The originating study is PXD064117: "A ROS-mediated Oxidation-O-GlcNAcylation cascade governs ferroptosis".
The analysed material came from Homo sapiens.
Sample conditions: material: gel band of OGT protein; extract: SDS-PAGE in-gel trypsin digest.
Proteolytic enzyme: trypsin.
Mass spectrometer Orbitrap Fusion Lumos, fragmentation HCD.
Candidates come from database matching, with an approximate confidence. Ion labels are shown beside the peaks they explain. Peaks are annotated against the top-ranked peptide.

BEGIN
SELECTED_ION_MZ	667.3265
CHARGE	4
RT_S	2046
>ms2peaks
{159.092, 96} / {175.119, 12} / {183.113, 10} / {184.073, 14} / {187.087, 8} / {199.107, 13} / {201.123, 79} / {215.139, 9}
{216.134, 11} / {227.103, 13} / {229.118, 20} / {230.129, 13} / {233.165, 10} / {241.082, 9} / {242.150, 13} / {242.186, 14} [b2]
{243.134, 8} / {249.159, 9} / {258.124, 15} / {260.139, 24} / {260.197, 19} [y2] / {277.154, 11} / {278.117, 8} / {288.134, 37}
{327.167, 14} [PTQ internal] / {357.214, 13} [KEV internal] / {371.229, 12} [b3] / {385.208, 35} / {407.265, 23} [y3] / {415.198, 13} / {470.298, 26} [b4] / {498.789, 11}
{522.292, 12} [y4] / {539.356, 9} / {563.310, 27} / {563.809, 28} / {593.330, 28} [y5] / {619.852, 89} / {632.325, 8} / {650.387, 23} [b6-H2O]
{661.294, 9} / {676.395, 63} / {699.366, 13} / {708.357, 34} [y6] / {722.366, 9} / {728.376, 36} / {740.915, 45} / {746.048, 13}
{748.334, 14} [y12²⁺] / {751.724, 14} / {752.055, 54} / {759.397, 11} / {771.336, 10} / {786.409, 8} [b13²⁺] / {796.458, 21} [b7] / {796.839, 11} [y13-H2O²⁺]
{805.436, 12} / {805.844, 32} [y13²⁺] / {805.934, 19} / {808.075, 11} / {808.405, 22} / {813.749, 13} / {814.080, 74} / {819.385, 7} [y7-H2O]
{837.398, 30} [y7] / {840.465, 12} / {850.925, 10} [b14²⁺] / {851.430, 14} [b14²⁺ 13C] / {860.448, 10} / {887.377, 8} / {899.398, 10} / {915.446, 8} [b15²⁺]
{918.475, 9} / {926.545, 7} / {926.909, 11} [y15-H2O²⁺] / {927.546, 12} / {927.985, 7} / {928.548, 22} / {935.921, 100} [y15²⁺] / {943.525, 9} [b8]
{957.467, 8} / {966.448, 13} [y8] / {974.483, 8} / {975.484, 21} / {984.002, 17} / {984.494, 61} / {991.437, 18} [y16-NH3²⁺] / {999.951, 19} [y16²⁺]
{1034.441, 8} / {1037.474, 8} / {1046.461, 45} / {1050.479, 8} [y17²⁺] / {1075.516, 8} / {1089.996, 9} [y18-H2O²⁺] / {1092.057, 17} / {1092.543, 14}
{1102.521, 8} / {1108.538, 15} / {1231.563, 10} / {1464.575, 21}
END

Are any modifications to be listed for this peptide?
No.

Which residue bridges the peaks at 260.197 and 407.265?
The match is phenylalanine (F): gap 147.068, residue mass 147.068.

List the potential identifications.
* IKEVPTQFLDRDEEEEDADFLK [near certain, 99%]

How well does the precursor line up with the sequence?
The error is +0.4 ppm, given a calculated m/z of 667.3263.